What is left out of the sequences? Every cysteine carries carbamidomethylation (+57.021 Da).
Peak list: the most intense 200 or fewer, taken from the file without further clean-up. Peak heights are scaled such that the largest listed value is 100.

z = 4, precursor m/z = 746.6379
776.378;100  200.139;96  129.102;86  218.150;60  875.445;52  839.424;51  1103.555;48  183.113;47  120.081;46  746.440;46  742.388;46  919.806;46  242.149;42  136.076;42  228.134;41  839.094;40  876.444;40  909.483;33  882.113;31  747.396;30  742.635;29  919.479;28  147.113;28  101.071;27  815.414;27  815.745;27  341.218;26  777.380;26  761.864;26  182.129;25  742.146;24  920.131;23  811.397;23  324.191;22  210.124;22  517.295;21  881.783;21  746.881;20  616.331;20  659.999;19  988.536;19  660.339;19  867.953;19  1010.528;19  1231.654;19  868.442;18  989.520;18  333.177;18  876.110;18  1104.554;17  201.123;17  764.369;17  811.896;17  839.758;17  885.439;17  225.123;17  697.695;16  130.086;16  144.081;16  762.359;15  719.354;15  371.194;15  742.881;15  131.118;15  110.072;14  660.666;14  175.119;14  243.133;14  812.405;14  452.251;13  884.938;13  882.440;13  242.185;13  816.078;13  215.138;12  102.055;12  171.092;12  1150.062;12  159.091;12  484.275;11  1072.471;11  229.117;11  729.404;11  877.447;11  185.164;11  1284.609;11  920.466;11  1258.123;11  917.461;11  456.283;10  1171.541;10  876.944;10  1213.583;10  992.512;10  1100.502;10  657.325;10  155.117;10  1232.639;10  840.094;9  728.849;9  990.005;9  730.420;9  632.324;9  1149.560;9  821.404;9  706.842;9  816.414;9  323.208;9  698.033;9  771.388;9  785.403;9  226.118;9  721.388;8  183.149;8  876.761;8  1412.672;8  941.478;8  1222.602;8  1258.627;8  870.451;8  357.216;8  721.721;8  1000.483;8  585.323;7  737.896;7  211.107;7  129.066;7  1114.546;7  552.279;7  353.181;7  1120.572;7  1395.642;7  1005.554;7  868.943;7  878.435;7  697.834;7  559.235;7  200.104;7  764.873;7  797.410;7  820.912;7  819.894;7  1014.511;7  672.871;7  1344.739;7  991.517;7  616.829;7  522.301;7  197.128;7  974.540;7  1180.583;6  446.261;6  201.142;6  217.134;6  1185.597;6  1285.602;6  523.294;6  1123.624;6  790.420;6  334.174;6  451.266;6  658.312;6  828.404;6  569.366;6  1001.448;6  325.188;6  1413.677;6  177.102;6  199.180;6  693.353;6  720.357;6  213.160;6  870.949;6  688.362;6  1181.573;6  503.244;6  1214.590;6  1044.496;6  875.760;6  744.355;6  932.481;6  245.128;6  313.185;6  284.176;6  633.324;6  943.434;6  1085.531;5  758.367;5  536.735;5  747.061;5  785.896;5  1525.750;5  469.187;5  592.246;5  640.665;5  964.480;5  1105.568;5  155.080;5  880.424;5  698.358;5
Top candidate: QVLQAGCSRPWQEVLKDLVGSDALDAK
Estimated probability: 98%
Calculated monoisotopic mass: 2982.5233 Da
Precursor error: -0.3 ppm
Matched intensity: 59%
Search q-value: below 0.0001
Precursor neutral mass: 2982.522 Da
Annotated peaks:
ion	m/z
a1	101.071
immonium E	102.055
int(AG)	129.066
y1-H2O	129.102
y1-NH3	130.086
y1	147.113
immonium W	159.091
int(VL-CO)	185.164
int(QA)	200.104
a2	200.139
y2-NH3	201.123
a2 iso1	201.142
b2-H2O	210.124
b2-NH3	211.107
int(VL)	213.160
y2	218.150
b2	228.134
int(EV)	229.117
int(LQ)	242.149
int(LK)	242.185
int(LQA)	313.185
b3-H2O	323.208
b3-NH3	324.191
y3	333.177
b3	341.218
int(LKD)	357.216
int(ALDA)	371.194
y4	446.261
b4-H2O	451.266
b4-NH3	452.251
int(VLKD)	456.283
y5	517.295
b5-H2O	522.301
b5-NH3	523.294
y11 2+	552.279
y12 2+	616.331
y12 2+ iso1	616.829
y6	632.324
y6 iso1	633.324
y13 2+	672.871
b12-NH3 2+	697.834
y7	719.354
y7 iso1	720.357
precursor-H2O 4+	742.146
precursor-NH3 4+	742.388
precursor-NH3 4+ iso1	742.635
precursor-NH3 4+ iso2	742.881
y8-H2O	758.367
b13-H2O 2+	761.864
b13-H2O 2+ iso1	762.359
y8	776.378
y8 iso1	777.380
b14-H2O 2+	811.397
b14-H2O 2+ iso1	811.896
y22 3+	815.414
y22 3+ iso1	815.745
y22 3+ iso2	816.078
y22 3+ iso3	816.414
y23 3+	839.094
y23 3+ iso1	839.424
y23 3+ iso2	839.758
y23 3+ iso3	840.094
b15-H2O 2+	867.953
b15-NH3 2+	868.442
b15-NH3 2+ iso1	868.943
y9	875.445
y9 iso1	876.444
y9 iso2	877.447
y24 3+	881.783
y24 3+ iso1	882.113
y24 3+ iso2	882.440
y25 3+	919.479
y25 3+ iso1	919.806
b16-NH3 2+	932.481
y10	988.536
b17-NH3 2+	990.005
y18 2+	992.512
y11-H2O	1085.531
y11	1103.555
y11 iso1	1104.554
y21-NH3 2+	1185.597
y22 2+	1222.602
y12	1231.654
y23 2+	1258.123
y23 2+ iso1	1258.627
y13	1344.739

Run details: Taxon: Mus musculus. The proteins were cleaved with trypsin.